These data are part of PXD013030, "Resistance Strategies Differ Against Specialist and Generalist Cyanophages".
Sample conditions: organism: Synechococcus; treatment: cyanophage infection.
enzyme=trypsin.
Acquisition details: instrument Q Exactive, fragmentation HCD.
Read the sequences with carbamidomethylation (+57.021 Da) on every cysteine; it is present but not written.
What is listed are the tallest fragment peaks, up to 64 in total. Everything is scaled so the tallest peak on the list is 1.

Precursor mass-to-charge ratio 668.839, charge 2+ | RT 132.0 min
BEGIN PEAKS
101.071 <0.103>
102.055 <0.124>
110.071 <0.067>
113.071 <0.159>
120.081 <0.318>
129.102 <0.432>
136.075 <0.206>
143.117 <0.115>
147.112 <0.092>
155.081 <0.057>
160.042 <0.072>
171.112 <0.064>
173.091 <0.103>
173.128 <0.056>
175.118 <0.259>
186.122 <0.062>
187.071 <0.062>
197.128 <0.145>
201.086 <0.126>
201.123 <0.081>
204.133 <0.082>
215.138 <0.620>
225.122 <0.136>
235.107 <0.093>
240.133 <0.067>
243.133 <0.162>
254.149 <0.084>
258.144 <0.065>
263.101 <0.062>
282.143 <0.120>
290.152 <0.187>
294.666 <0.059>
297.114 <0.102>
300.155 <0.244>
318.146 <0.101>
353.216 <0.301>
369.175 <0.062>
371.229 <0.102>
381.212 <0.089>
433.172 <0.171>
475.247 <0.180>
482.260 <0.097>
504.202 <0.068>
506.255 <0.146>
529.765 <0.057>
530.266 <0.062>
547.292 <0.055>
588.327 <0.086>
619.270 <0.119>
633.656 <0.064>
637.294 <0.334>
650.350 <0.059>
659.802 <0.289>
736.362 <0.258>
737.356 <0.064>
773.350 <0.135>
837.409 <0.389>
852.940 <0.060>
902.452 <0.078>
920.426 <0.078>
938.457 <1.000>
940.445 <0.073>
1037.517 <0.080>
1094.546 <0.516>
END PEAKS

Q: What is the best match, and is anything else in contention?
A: EIGVTTVMTTER (confident, 99%)

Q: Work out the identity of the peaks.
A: y(1)+ 175.118; y(4)+ 506.255; y(5)+ 637.294; y(6)+ 736.362; y(7)+ 837.409; y(8)+ 938.457; y(9)+ 1037.517; y(10)+ 1094.546; b(2)+ 243.133; b(3)+ 300.155; b(2)-H2O+ 225.122; b(3)-H2O+ 282.143; b(4)-H2O+ 381.212; b(5)-H2O+ 482.260; a(1)+ 102.055; a(2)+ 215.138; internal IG-CO 143.117; internal IG 171.112; internal VT-CO 173.128; internal VT 201.123; internal GVT-H2O 240.133; internal GVT 258.144; internal IGVT 371.229

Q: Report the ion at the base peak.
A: m/z 938.457 = y(8)+; the last 8 residues (TTVMTTER), charge 1+.

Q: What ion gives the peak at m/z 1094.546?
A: The ion y(10)+ gives the peak at m/z 1094.546; it corresponds to the last 10 residues (GVTTVMTTER), charge 1+.